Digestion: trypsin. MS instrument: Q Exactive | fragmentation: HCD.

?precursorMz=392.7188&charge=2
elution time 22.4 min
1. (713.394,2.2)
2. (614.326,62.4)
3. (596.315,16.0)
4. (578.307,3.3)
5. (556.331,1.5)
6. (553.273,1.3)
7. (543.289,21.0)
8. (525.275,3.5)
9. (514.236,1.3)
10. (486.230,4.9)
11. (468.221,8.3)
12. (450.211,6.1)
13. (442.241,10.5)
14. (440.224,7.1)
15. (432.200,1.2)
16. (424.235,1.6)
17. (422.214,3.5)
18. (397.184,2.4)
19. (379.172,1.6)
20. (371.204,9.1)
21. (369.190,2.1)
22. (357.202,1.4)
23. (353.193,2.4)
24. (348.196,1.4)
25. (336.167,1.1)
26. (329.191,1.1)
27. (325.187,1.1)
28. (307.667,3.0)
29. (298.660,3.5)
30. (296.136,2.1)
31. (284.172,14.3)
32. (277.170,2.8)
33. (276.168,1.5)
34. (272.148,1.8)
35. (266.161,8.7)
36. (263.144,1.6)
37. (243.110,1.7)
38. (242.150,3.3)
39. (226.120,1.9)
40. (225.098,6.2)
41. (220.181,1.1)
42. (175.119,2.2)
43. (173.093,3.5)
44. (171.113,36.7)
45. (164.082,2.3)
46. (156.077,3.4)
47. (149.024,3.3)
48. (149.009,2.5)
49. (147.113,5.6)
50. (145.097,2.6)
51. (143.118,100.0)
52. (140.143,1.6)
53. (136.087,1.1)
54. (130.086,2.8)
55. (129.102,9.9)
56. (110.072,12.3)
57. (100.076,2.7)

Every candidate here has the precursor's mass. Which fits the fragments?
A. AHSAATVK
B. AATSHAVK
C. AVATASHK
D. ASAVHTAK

Answer: C, AVATASHK. Matched b and y fragment ions: 4 for A, 4 for B, 12 for C and 3 for D.

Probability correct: 0.99
Fragment matches: 110.072: imm H, 129.102: y1-H2O+, 130.086: y1-NH3+, 143.118: a2+, 145.097: internal AT-CO, 147.113: y1+, 171.113: b2+, 173.093: internal AT, 225.098: internal SH, 242.150: b3+, 263.144: y5-H2O++, 266.161: y2-H2O+, 272.148: y5++, 284.172: y2+, 296.136: internal ASH, 298.660: y6-H2O++, 307.667: y6++, 325.187: b4-H2O+, 348.196: y7-H2O++, 353.193: y3-H2O+, 357.202: y7++, 371.204: y3+, 397.184: internal TASH, 424.235: y4-H2O+, 442.241: y4+, 525.275: y5-H2O+, 543.289: y5+, 596.315: y6-H2O+, 614.326: y6+, 713.394: y7+